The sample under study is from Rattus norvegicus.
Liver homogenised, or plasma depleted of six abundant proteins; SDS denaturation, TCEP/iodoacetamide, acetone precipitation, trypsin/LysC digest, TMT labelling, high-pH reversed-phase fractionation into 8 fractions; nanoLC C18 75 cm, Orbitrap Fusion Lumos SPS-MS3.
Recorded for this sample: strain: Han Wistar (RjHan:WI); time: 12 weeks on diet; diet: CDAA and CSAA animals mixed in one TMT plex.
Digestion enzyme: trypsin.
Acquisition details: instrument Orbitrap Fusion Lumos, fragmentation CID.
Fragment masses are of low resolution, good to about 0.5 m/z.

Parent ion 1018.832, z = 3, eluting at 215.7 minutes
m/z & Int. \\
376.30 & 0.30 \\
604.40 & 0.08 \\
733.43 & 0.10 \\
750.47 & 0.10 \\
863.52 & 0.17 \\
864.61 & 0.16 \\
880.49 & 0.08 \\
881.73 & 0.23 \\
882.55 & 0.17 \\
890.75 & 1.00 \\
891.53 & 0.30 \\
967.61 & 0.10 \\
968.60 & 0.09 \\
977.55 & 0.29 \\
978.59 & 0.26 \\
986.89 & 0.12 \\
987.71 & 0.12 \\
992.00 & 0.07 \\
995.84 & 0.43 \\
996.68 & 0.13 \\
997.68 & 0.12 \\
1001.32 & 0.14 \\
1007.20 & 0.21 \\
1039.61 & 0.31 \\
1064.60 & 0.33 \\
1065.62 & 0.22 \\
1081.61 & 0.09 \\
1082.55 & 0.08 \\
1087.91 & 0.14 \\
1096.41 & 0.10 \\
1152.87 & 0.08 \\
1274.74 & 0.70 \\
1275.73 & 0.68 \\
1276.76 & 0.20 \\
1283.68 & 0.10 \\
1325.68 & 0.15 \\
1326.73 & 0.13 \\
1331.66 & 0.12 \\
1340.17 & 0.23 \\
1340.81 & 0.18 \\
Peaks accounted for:
| m/z | ion |
|---|---|
| 376.30 | y1 +K[TMT6plex] |
| 604.40 | y3 +DI |
| 733.43 | y4 +E |
| 880.49 | y5 +M[Oxidation] |
| 967.61 | y6 +S |
| 890.75 | y13^2+ |
| 995.84 | y15^2+ +PL |
| 1039.61 | y16^2+ +S |
| 1096.41 | y17^2+ +N |
| 750.47 | b4 |
| 863.52 | b5 +L |
| 977.55 | b6 +N |
| 1064.60 | b7 +S |
| 1274.74 | b9 +PL |
| 1283.68 | b20^2+ |
| 1340.17 | b21^2+ +I |
| 986.89 | b15^2+ or y15-H2O^2+ |
| 1065.62 | b7 iso1 |
| 1275.73 | b9 iso1 |
Plausible peptides: {"[TMT6plex]-LDEYLNSPLPDEIDEN[Deamidated]SM[Oxidation]EDIK[TMT6plex]": 0.85}
Mods: a TMT 6/10/11-plex tag on the N-terminus, deamidation on N16, oxidation on M18 and a TMT 6/10/11-plex tag on K22
Molecular formula: C126[13C]8H210N26[15N]2O50S
Theoretical neutral mass: 3053.4680 Da
Bond coverage: 11 of 21
Protein: Chloride intracellular channel protein (Clic4, G3V8C4)
Location: 151-172
Organism: Rattus norvegicus
Precursor neutral mass: 3053.474 Da